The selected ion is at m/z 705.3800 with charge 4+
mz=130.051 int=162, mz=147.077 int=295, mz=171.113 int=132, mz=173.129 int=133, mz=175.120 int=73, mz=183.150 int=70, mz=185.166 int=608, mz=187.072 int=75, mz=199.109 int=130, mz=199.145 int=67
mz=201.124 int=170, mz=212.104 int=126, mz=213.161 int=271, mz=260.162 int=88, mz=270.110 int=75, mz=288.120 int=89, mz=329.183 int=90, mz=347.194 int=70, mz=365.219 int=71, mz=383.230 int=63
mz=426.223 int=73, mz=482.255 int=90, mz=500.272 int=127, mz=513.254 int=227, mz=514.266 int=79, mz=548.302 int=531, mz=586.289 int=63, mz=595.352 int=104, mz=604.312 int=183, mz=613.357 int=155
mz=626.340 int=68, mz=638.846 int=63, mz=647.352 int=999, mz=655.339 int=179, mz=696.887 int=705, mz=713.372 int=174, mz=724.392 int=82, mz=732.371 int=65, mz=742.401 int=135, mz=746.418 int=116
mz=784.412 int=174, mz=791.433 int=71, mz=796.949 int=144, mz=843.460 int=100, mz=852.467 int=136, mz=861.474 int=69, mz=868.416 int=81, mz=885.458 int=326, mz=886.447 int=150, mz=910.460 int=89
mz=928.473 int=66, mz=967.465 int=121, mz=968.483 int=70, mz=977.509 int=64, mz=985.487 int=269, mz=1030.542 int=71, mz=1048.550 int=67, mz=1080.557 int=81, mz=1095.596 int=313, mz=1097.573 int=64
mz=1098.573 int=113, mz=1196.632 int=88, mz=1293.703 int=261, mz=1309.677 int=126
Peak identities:
175.120: y1 +R
426.223: y3 +HN
513.254: y4 +S
626.340: y5 +L
713.372: y6 +S
784.412: y7 +A
885.458: y8 +T
1095.596: y10 +PI
548.302: y10 2+
1293.703: y12 +PT
647.352: y12 2+
696.887: y13 2+ +V
746.418: y14 2+ +V
796.949: y15 2+ +T
213.161: b2 +LV
500.272: b5 +GTE
613.357: b6 +I
742.401: b7 +E
928.473: b9 +GE
985.487: b10 +G
1098.573: b11 +L
852.467: y16-NH3 2+
1030.542: y20-NH3 2+
595.352: b6-H2O
724.392: b7-H2O
910.460: b9-H2O
1080.557: b11-H2O
1309.677: b13-H2O
185.166: a2
171.113: int GL
173.129: int TV-CO
187.072: int EG
199.109: int PT
199.145: int VV
201.124: int TV
270.110: int GTE-H2O
288.120: int GTE
329.183: int QTV
383.230: int PITA
Likeliest peptide: LVGTEIEGEGLQTVVPTPITASLSHNR (very strong)
Elemental formula: C122H204N34O42 | Explained intensity: 75% | Backbone bonds with an ion: 19 of 26 | Neutral mass: 2817.491 Da | Stretches of unproven order: L1-V2, G3-E5, G8-E9, P16-T17, P18-I19, H25-N26

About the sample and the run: Origin (species): Homo sapiens. The technique used to fragment the peptides was HCD.